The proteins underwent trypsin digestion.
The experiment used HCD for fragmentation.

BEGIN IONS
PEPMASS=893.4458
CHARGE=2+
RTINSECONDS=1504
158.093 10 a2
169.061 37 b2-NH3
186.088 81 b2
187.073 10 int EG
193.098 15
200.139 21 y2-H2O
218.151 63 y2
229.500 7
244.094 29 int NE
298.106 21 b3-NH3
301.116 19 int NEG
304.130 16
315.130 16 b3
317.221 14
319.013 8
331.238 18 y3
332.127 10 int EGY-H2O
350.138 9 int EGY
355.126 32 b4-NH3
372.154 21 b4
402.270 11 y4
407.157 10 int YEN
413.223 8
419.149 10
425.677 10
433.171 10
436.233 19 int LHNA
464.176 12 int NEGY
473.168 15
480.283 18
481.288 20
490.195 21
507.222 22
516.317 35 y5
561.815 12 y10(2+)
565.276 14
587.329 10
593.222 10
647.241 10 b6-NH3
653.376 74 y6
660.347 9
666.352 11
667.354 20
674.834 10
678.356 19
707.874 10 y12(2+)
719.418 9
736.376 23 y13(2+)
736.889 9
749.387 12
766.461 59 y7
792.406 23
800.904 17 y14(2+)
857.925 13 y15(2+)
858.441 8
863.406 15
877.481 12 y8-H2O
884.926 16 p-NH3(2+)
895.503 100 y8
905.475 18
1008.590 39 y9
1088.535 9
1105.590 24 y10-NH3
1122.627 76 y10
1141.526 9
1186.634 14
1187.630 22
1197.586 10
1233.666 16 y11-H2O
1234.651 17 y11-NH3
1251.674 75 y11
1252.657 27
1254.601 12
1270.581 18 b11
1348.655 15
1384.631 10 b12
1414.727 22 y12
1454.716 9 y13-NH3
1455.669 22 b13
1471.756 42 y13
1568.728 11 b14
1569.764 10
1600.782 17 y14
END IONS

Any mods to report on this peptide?
No, none to report.

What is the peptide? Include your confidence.
ANEGYENIELHNALAK (99%)

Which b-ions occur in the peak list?
b2, b3, b4, b11, b12, b13 and b14.